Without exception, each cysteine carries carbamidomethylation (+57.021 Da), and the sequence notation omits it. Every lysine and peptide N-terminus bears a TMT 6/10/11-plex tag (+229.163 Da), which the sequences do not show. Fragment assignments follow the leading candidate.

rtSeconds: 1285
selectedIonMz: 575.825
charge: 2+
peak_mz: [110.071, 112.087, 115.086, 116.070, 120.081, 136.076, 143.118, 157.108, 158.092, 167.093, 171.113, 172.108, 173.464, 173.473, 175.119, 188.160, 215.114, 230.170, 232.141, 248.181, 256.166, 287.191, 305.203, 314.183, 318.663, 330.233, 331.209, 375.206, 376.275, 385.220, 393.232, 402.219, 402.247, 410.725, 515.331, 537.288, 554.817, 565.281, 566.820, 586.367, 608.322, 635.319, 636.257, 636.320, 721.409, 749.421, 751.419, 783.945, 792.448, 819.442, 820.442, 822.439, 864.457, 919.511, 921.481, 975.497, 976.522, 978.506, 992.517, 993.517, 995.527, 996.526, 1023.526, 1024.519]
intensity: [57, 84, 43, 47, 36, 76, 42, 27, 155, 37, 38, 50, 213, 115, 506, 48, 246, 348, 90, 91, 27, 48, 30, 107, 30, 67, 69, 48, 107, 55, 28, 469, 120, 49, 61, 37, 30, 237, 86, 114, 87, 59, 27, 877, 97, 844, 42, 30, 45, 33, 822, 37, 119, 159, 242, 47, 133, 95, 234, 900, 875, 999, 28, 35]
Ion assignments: 175.119 y1 +R; 232.141 y2 +G; 331.209 y3 +V; 402.247 y4 +A; 515.331 y5 +I; 586.367 y6 +A; 864.457 y8 +DY; 287.191 b1 +G; 402.219 b2 +D; 565.281 b3 +Y; 636.320 b4 +A; 820.442 b6 +IA; 919.511 b7 +V; 976.522 b8 +G; 157.108 y1-H2O; 158.092 y1-NH3; 215.114 y2-NH3; 314.183 y3-NH3; 385.220 y4-NH3; 537.288 a3; 608.322 a4; 792.448 a6; 566.820 precursor-H2O^2+; 143.118 internal AV-CO; 171.113 internal AV; 256.166 internal AIA; 112.087 R-NH3 immonium; 136.076 Y immonium; 230.170 intact tag
Suggested sequence: GDYAIAVGR, probability 99%
Modifications: only the fixed ones | Molecular formula: C48[13C]4H84N13[15N]O15 | Explained intensity: 48% | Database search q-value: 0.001 | Neutral mass: 1149.635 Da | Order not shown by the fragments: none

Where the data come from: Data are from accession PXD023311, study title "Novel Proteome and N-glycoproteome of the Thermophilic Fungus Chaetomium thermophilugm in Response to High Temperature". The biological material was derived from Thermochaetoides thermophila. The sample: strain: CGMCC 3.17990; material: mycelium; medium: CCM medium; time: 3 days growth; temperature: 30, 50 and 55 °C mixed in one TMT set; fraction: 3. The peptides come from proteins digested with trypsin. Fragment spectra were generated by HCD and measured on Q Exactive Plus.